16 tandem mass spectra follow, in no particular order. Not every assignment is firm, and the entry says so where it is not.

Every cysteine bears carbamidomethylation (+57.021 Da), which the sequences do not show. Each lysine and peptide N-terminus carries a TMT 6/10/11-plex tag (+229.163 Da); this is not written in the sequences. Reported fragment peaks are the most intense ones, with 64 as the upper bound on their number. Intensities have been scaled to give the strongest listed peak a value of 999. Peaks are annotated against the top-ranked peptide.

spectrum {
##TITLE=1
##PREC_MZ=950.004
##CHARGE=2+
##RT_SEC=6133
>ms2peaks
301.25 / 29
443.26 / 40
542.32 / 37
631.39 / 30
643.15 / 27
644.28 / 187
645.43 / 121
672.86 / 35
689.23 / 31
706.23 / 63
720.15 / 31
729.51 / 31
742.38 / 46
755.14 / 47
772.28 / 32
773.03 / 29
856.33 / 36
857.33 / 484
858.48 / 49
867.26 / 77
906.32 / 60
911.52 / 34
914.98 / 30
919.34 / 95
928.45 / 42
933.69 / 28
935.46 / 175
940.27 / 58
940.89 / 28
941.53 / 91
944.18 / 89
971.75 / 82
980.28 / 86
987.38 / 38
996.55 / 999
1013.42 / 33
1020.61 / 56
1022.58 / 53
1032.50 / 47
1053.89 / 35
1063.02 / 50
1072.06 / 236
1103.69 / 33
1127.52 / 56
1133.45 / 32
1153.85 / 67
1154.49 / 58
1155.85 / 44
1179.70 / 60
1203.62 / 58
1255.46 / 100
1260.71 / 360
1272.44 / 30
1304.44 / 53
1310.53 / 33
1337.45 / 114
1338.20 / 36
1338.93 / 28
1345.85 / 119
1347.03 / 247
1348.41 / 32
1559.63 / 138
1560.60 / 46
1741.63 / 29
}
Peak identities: y4 644.28, y5 +Q 772.28, y6 +F 919.34, y7 +I 1032.50, b4 720.15, b5 +F 867.26, b6 +I 980.28, b7 +F 1127.52, b8 +Q 1255.46, p-H2O 2+ 940.89
Putative peptide: ACCVFIFQPNGK [90%]
Formula: C80[13C]8H137N19[15N]2O21S2; Share of listed intensity explained: 13%; Bonds covered: 5 of 11; Source protein: Tripartite motif-containing protein 2 (Trim2, Q9ESN6)

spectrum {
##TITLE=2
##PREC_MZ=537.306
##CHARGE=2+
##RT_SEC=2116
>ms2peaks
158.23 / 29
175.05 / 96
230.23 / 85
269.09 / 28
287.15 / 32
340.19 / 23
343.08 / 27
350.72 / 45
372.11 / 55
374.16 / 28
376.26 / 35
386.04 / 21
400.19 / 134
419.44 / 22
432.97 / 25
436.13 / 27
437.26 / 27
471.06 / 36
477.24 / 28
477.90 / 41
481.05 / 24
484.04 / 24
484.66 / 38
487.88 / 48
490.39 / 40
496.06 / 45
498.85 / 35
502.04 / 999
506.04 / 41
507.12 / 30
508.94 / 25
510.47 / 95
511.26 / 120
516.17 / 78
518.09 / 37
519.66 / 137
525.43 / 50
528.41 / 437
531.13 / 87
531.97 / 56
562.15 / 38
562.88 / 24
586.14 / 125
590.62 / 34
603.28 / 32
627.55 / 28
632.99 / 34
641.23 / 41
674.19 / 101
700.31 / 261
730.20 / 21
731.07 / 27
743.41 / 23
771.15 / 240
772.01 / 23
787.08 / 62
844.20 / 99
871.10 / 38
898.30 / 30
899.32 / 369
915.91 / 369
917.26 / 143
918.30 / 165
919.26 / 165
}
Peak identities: y1 +R 175.05, y3 +AQ 374.16, y5 +WN 674.19, b1 +G 287.15, b2 +L 400.19, b3 +W 586.14, b4 +N 700.31, b5 +A 771.15, b6 +Q 899.32, y4-NH3 471.06, a2 372.11, p-H2O 2+ 528.41, b5 iso1 772.01
Putative peptide: GLWNAQR [99%]
Formula: C45[13C]4H77N14[15N]O12; Share of listed intensity explained: 34%; Bonds covered: 6 of 6; Source protein: HECT domain E3 ubiquitin protein ligase 4 (Hectd4, E9Q2E4)

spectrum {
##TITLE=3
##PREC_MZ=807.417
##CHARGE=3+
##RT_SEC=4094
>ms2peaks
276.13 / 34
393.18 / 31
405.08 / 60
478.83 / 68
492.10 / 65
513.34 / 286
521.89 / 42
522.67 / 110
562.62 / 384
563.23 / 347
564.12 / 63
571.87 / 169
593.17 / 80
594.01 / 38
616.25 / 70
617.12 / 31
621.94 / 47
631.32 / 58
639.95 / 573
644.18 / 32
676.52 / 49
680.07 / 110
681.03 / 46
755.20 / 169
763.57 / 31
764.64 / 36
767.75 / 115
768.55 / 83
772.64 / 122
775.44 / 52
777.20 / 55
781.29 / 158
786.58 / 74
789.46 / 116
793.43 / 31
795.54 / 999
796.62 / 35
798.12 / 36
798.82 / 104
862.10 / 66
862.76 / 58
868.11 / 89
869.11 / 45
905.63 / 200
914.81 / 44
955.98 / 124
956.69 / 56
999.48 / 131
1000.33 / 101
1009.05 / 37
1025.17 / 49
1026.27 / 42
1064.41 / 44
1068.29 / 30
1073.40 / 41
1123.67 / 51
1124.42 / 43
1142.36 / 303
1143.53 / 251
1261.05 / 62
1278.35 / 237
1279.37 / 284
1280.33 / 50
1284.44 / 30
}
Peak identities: y2 +TR 276.13, y3 +E 405.08, y4 +S 492.10, y5 +T 593.17, y6 +S 680.07, y7 +T 781.29, y8 +S 868.11, y10 +SL 1068.29, y12 +PI 1278.35, y12 2+ 639.95, b4 616.25, b9 1142.36, b9 2+ 571.87, b9-H2O 1124.42, b13-H2O 2+ 767.75, b18-H2O 2+ 999.48, y5 iso1 594.01, b4 iso1 617.12, y6 iso1 681.03, y8 iso1 869.11, b9 iso1 1143.53
Putative peptide: LASDPQDSVPISLSTSTSETR [99%]
Formula: C98[13C]4H171N26[15N]O40; Share of listed intensity explained: 36%; Bonds covered: 10 of 20; Source protein: Mitotic-spindle organizing protein 2 (Mzt2, Q9CQ25)

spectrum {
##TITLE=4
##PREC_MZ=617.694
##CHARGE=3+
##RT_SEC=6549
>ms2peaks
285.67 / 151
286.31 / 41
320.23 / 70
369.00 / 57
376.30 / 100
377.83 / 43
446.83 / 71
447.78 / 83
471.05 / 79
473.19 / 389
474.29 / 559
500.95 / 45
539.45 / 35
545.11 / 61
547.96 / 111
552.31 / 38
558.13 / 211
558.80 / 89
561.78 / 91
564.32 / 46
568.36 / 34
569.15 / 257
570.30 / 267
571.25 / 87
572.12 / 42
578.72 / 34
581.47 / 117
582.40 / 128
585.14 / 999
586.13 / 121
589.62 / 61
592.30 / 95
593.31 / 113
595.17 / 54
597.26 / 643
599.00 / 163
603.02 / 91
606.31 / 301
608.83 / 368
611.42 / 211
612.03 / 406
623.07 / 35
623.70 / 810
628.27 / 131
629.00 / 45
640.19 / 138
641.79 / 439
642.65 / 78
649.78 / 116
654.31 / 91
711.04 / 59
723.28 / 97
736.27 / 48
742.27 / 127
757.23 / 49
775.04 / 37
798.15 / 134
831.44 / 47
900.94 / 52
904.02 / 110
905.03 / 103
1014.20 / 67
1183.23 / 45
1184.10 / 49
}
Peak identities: y5 569.15, y6 +A 640.19, b9 2+ 606.31, b10 2+ +A 641.79, b8-H2O 2+ 561.78, b9-H2O 2+ 597.26
Putative peptide: VPWLSVQTAAPSPLR [90%]
Formula: C83[13C]4H140N21[15N]O22; Share of listed intensity explained: 19%; Bonds covered: 2 of 14; Source protein: Chondroitin sulfate synthase 2 (Chpf, Q6IQX7)

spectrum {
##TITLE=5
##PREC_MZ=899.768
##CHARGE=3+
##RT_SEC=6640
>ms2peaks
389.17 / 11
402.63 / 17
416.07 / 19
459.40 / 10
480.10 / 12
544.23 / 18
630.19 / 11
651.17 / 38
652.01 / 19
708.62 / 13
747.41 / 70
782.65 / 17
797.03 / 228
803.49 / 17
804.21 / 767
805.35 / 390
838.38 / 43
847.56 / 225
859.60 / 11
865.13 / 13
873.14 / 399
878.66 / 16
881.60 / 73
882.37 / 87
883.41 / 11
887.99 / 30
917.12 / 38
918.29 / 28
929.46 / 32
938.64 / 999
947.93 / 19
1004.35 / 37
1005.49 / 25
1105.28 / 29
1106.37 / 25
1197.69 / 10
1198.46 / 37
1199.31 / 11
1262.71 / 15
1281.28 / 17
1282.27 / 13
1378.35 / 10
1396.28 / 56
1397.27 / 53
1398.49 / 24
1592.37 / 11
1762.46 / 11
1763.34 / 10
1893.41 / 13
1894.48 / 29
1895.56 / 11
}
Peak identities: y6 804.21, y8 +SI 1004.35, y9 +T 1105.28, y11 2+ +PV 651.17, y16 2+ 938.64, b9 1396.28, b10 2+ +P 747.41, b11 2+ +V 797.03, b12 2+ +T 847.56, b18 2+ 1198.46, b13-NH3 2+ or b13-H2O 2+ 882.37, y6 iso1 805.35, y8 iso1 1005.49, y9 iso1 1106.37, b9 iso1 1397.27
Putative peptide: WEFEDSEEDPVTSIPYQLQR [99%]
Formula: C118[13C]4H178N27[15N]O41; Share of listed intensity explained: 74%; Bonds covered: 7 of 19; Source protein: Ubiquitin carboxyl-terminal hydrolase 47 (Usp47, Q8BY87)

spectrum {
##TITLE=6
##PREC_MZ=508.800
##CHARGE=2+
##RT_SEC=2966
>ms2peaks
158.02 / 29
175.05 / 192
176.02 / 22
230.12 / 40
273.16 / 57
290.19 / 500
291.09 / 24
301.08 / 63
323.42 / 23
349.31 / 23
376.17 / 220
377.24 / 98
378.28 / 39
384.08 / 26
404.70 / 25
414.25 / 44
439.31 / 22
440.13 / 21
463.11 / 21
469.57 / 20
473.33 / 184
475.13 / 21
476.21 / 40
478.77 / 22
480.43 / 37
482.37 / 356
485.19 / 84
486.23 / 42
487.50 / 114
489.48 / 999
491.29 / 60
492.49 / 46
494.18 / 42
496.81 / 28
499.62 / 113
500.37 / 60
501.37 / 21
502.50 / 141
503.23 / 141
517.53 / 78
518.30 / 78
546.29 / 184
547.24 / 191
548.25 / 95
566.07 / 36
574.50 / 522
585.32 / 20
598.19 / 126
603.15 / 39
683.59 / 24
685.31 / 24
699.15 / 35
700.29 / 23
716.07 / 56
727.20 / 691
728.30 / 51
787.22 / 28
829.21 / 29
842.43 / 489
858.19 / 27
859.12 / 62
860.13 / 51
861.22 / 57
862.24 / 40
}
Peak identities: y1 +R 175.05, y2 +D 290.19, y5 +AIE 603.15, b1 +A 301.08, b2 +L 414.25, b3 +A 485.19, b4 +I 598.19, b5 +E 727.20, b6 +D 842.43, y1-NH3 158.02, p-H2O 2+ 499.62, b5 iso1 728.30
Putative peptide: ALAIEDR [95%]
Formula: C41[13C]4H78N11[15N]O14; Share of listed intensity explained: 34%; Bonds covered: 6 of 6; Source protein: Kelch-like protein 11 (Klhl11, Q8CE33)

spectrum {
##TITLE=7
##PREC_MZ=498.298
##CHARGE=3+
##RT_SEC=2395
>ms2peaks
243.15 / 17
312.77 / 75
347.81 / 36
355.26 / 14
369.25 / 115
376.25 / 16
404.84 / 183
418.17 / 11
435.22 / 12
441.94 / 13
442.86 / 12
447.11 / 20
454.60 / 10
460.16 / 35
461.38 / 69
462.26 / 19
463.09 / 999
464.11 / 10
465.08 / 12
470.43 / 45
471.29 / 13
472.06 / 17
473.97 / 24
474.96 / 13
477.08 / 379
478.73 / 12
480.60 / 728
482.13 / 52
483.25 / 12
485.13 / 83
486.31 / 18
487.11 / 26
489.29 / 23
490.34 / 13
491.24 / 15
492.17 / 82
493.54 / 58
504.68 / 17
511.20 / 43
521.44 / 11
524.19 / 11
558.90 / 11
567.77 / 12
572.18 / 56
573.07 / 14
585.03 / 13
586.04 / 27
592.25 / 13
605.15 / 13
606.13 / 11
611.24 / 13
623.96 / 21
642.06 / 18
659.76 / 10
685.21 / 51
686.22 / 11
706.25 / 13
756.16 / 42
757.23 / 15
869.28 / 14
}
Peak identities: y5 485.13, y6 +S 572.18, y7 +I 685.21, y8 +A 756.16, b3 +SGH 511.20, b4 2+ +L 312.77, b5 2+ +L 369.25, b6 2+ +A 404.84, b7 2+ +I 461.38, y5 iso1 486.31, y6 iso1 573.07, y7 iso1 686.22, y8 iso1 757.23
Putative peptide: SGHLLAISPGGVR [99%]
Formula: C63[13C]4H114N19[15N]O18; Share of listed intensity explained: 21%; Bonds covered: 6 of 12; Source protein: DGAT1/2-independent enzyme synthesizing storage lipids (Tmem68, Q9D850)

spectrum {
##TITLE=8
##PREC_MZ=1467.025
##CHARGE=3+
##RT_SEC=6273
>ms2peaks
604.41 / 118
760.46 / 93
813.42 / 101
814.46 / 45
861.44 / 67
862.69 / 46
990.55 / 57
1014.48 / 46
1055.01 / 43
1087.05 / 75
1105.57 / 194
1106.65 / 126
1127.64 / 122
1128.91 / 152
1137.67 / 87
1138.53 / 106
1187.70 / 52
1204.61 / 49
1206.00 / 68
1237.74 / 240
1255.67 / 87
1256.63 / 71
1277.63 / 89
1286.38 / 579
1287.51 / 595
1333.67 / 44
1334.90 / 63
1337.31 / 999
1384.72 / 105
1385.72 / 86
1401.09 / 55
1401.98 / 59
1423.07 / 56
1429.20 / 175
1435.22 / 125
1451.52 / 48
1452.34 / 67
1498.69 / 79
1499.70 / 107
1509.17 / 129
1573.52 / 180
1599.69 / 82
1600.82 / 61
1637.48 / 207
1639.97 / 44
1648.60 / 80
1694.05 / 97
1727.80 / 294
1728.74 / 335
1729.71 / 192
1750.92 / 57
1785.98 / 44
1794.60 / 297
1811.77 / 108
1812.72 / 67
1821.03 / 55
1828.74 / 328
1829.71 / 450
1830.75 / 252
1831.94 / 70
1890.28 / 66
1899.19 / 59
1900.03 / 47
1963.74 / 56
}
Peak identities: y3 +EVK 604.41, y5 +GV 760.46, y6 +T 861.44, y7 +E 990.55, y8 +D 1105.57, y9 +V 1204.61, y10 +E 1333.67, y17 2+ 1137.67, y20 2+ +PTV 1286.38, y22 2+ +QT 1401.09, b6 813.42, b8 +SN 1014.48, b9 +I 1127.64, b10 +Q 1255.67, b11 +E 1384.72, b12 +N 1498.69, b13 +T 1599.69, b14 +Q 1727.80, b15 +T 1828.74, y18-H3PO4 2+ 1138.53, y21-H3PO4 2+ 1287.51, y30-H3PO4 2+ 1794.60, y31-H3PO4 2+ 1829.71, y19 2+ or b10-H2O 1237.74, b6 iso1 814.46, y8 iso1 1106.65, b11 iso1 1385.72, b13 iso1 1600.82, b14 iso1 1728.74
Putative peptide: VQGEAVSNIQENTQTPTVQEES[Phospho]EEEEVDETGVEVK [85%] or VQGEAVSNIQENTQTPT[Phospho]VQEESEEEEVDETGVEVK [10%]
Formula: C174[13C]8H295N44[15N]2O77P; Share of listed intensity explained: 55%; Bonds covered: 17 of 34; Source protein: Nascent polypeptide-associated complex subunit alpha (Naca, Q60817)

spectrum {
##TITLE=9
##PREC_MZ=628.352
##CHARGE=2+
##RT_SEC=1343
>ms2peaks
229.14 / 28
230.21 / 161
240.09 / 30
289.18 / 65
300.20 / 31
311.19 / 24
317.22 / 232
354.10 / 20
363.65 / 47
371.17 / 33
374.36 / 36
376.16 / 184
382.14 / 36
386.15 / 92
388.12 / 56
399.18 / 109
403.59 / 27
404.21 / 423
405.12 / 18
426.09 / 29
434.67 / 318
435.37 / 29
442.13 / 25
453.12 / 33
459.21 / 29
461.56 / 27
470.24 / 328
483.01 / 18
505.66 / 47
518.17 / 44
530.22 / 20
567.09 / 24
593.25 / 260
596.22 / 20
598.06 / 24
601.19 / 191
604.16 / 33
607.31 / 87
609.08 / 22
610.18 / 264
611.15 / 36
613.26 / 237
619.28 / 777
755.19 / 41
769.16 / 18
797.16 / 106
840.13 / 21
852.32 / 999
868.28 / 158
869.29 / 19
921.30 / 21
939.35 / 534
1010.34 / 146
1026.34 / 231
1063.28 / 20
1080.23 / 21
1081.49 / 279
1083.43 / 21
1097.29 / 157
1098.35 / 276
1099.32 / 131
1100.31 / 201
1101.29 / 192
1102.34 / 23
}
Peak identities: y4 388.12, y5 +A 459.21, y5 2+ 230.21, y6 +A 530.22, y8 +QP 755.19, y9 +P 852.32, y10 +S 939.35, y10 2+ 470.24, b2 +SS 404.21, b6 797.16, b7 +A 868.28, b9 +AA 1010.34, b10 +A 1081.49, y2-NH3 229.14, y4-NH3 371.17, y5-NH3 442.13, y7-NH3 610.18, b2-H2O 386.15, a1 289.18, a2 376.16, a4 601.19, y3 or b1 317.22, p-H2O 2+ 619.28, b2 iso1 405.12, b7 iso1 869.29
Putative peptide: SSPQPAAAAAR [99%]
Formula: C50[13C]4H91N16[15N]O17; Share of listed intensity explained: 64%; Bonds covered: 8 of 10; Source protein: RIKEN cDNA B630019K06 gene (B630019K06Rik, Q7TNS5)

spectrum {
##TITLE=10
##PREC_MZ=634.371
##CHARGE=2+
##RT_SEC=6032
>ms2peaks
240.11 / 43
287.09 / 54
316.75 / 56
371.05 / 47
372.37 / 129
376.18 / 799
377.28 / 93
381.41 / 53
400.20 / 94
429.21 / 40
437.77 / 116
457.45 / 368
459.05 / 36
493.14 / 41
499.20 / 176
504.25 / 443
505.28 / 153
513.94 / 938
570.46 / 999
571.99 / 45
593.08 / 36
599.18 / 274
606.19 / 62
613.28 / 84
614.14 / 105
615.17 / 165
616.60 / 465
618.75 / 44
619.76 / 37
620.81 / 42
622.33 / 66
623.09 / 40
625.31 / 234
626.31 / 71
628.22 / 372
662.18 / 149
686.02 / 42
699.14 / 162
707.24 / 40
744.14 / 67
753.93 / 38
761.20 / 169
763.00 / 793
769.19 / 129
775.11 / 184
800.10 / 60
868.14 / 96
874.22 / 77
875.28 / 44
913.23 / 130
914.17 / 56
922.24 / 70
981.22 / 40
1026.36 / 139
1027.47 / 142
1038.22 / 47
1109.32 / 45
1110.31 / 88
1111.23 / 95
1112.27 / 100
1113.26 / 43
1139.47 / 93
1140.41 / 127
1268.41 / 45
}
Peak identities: y4 493.14, y5 +I 606.19, y6 +Y 769.19, y7 +V 868.14, y8 +L 981.22, b1 +G 287.09, b2 +L 400.20, b3 +V 499.20, b4 +Y 662.18, b5 +I 775.11, b6 +F 922.24, p-H2O 2+ 625.31
Putative peptide: GLVYIFNGR [90%]
Formula: C57[13C]4H95N14[15N]O14; Share of listed intensity explained: 13%; Bonds covered: 6 of 8; Source protein: Integrin alpha-V (Itgav, P43406)

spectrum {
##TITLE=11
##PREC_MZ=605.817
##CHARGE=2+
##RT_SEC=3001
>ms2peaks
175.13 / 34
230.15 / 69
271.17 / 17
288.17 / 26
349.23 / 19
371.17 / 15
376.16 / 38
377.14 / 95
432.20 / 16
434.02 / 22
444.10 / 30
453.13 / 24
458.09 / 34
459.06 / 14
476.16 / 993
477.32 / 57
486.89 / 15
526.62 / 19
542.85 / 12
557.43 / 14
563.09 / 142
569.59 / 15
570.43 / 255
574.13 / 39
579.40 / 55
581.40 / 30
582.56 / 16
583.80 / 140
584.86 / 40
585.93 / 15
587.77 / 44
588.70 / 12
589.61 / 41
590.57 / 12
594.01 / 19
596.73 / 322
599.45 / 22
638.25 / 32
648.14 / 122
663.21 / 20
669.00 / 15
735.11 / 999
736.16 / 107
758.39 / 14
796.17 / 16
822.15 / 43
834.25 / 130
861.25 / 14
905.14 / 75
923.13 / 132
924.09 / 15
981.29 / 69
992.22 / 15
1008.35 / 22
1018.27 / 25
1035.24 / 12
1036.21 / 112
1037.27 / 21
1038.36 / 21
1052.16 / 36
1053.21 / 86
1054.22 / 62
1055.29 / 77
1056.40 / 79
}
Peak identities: y1 +R 175.13, y2 +I 288.17, y4 +ST 476.16, y6 +GD 648.14, y8 +GE 834.25, b1 +F 377.14, b2 +G 434.02, b3 +E 563.09, b5 +GD 735.11, b6 +S 822.15, b7 +T 923.13, b8 +I 1036.21, y4-H2O 458.09, y5-NH3 574.13, b7-H2O 905.14, b8-H2O 1018.27, a8 1008.35, p-H2O 2+ 596.73, y4 iso1 477.32, b5 iso1 736.16, b7 iso1 924.09, b8 iso1 1037.27
Putative peptide: FGEGDSTIR [99%]
Formula: C49[13C]4H84N13[15N]O18; Share of listed intensity explained: 69%; Bonds covered: 7 of 8; Source protein: MAM domain-containing glycosylphosphatidylinositol anchor protein 2 (Mdga2, P60755)

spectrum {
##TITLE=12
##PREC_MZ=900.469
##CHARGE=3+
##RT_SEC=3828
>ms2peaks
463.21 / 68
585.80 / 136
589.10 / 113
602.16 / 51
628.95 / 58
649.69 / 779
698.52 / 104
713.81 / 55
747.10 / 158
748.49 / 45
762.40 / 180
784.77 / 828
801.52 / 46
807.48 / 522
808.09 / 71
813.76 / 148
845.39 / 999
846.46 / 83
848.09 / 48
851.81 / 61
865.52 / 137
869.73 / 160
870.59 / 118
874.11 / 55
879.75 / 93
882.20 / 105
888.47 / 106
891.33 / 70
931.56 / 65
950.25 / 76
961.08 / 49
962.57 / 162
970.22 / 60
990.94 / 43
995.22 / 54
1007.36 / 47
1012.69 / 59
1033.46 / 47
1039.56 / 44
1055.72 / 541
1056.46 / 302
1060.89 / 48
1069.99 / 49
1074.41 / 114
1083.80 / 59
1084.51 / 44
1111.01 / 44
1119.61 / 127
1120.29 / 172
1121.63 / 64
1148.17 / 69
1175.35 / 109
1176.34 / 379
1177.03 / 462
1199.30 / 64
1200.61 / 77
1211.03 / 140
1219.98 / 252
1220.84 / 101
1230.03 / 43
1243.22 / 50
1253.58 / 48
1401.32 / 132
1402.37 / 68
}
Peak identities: y5 589.10, y13 1401.32, b5 2+ 585.80, b6 2+ +Q 649.69, b7 2+ +P 698.52, b8 2+ +Q 762.40, b10 2+ +SQ 869.73, b12 2+ +AD 962.57, b14 2+ +SV 1055.72, b15 2+ +Q 1120.29, b16 2+ +L 1177.03, b17 2+ +S 1219.98, b17-H2O 2+ 1211.03, y13 iso1 1402.37
Putative peptide: KYEYQQPQSQADSVQLSLE [99%]
Formula: C113[13C]8H189N27[15N]2O40; Share of listed intensity explained: 35%; Bonds covered: 10 of 18; Source protein: Small integral membrane protein 19 (Smim19, Q80ZU4)

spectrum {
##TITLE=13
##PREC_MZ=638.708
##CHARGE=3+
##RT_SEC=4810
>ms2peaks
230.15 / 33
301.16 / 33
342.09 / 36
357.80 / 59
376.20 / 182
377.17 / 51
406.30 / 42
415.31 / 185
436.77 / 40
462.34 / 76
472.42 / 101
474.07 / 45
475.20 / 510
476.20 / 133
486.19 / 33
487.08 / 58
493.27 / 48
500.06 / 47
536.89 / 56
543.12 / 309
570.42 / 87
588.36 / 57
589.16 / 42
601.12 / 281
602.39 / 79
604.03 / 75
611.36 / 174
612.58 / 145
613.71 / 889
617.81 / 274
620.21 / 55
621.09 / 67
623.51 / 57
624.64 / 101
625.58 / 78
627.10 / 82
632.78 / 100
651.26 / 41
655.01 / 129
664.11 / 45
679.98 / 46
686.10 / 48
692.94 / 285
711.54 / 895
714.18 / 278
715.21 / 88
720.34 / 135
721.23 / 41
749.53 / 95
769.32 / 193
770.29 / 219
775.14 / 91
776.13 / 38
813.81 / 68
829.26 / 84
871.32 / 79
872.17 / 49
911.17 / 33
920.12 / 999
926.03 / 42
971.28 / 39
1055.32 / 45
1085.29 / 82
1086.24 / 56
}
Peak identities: y1 +K 376.20, y2 +V 475.20, y3 +I 588.36, y6 +PGS 829.26, y6 2+ 415.31, y7 2+ +N 472.42, y9 2+ +PV 570.42, b5 775.14, b7 2+ +PV 486.19, b8 +N 1085.29, b8 2+ 543.12, b10 2+ +PG 620.21, b12 2+ +SI 720.34, b13 2+ +V 770.29, b10-H2O 2+ 611.36, b11-H2O 2+ 655.01, b12-H2O 2+ 711.54, p-H2O 3+ 632.78, y1 iso1 377.17, y2 iso1 476.20, b5 iso1 776.13, b8 iso1 1086.24
Putative peptide: DVSPFPVNPGSIVK [99%]
Formula: C83[13C]8H146N18[15N]2O24; Share of listed intensity explained: 41%; Bonds covered: 7 of 13; Source protein: Dedicator of cytokinesis protein 9 (Dock9, Q8BIK4)

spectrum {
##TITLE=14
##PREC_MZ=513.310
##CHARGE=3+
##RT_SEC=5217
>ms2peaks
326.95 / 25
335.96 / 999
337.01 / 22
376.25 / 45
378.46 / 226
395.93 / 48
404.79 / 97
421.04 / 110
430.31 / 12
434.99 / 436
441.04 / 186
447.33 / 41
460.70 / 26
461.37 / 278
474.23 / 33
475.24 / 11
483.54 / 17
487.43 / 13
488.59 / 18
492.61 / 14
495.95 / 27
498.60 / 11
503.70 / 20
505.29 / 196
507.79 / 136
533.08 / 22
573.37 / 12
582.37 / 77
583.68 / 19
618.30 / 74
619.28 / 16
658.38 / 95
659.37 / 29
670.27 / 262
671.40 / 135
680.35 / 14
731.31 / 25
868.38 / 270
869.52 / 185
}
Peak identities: y4 474.23, y6 +PV 670.27, y6 2+ 335.96, y8 2+ +PL 441.04, y9 2+ +E 505.29, b4 658.38, b5 2+ +P 378.46, b6 +L 868.38, b6 2+ 434.99, b8 2+ +PV 533.08, y4 iso1 475.24, b4 iso1 659.37, y6 iso1 671.40, b6 iso1 869.52
Putative peptide: SVIEPLPVTPTR [90%]
Formula: C67[13C]4H121N16[15N]O20; Share of listed intensity explained: 72%; Bonds covered: 5 of 11; Source protein: Serine/threonine-protein kinase PAK 1 (Pak1, O88643)

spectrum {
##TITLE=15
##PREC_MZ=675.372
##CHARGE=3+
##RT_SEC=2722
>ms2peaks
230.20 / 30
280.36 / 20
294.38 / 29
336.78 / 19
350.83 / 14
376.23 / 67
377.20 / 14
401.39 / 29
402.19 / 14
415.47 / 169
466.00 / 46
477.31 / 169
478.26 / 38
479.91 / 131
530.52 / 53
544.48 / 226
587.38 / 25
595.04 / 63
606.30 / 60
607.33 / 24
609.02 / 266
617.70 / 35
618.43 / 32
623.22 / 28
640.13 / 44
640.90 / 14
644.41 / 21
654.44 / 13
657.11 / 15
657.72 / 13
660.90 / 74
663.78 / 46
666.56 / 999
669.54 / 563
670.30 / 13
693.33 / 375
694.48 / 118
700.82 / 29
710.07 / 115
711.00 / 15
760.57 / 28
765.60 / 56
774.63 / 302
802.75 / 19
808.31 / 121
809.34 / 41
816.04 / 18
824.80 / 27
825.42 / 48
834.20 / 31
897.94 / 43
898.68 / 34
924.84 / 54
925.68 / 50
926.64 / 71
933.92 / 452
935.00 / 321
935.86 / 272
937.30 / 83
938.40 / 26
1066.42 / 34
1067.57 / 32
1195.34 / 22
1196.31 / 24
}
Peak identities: y1 +K 376.23, y2 +T 477.31, y3 +E 606.30, y4 +S 693.33, y5 +D 808.31, y6 +E 937.30, y7 +E 1066.42, b1 +K 587.38, b3 2+ +LE 415.47, b4 2+ +E 479.91, b5 2+ +E 544.48, b6 2+ +E 609.02, b7 2+ +D 666.56, b8 2+ +S 710.07, b9 2+ +E 774.63, b10 2+ +T 824.80, b8-H2O 2+ 700.82, p-H2O 3+ 669.54, y1 iso1 377.20, y2 iso1 478.26, y3 iso1 607.33, y4 iso1 694.48, y5 iso1 809.34, y6 iso1 938.40
Putative peptide: KLEEEEDSETK [99%]
Formula: C78[13C]12H149N16[15N]3O32; Share of listed intensity explained: 64%; Bonds covered: 9 of 10; Source protein: Vacuolar protein sorting-associated protein 33B (Vps33b, P59016)

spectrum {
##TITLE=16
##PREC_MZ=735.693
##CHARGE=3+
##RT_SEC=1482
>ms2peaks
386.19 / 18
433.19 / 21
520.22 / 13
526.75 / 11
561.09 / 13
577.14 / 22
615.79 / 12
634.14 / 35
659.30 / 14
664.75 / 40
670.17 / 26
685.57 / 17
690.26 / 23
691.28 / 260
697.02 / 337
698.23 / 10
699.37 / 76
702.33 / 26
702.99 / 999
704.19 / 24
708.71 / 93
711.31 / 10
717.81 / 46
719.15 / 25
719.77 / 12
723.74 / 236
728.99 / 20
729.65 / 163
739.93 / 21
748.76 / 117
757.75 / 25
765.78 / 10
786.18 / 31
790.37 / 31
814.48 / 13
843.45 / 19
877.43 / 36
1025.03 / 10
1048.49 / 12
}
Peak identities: y2 +GK 433.19, y4 +GS 577.14, y5 +G 634.14, y6 +G 691.28, y7 +V 790.37, y8 +S 877.43, y10 +GN 1048.49, y15 2+ 719.15, b11 2+ 664.75, b13 2+ +SV 757.75, b14 2+ +G 786.18, b4-H3PO4 670.17, b12-H2O 2+ 699.37, b13-H2O 2+ 748.76, b13-H3PO4 2+ or b12 2+ 708.71, p-H3PO4 3+ 702.99, p-H2O 3+ 729.65
Putative peptide: RTNS[Phospho]TGGSSGNSVGGGSGK [30%] or RTNSTGGSS[Phospho]GNSVGGGSGK [20%] or RTNSTGGS[Phospho]SGNSVGGGSGK [20%] or RT[Phospho]NSTGGSSGNSVGGGSGK [15%]
Source protein: ELKS/Rab6-interacting/CAST family member 1 (Erc1, Q99MI1)

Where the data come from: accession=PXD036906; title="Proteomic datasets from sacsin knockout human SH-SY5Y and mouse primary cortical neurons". Taxonomy: Mus musculus. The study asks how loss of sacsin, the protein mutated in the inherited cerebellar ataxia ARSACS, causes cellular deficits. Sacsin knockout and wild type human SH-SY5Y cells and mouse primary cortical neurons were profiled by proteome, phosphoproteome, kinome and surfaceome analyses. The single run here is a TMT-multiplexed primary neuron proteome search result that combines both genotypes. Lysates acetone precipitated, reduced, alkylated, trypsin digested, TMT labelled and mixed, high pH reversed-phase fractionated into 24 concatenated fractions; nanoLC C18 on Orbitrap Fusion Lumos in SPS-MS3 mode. The peptides come from proteins digested with trypsin. Fragmentation was carried out by CID. Fragment m/z values are accurate only to about 0.5.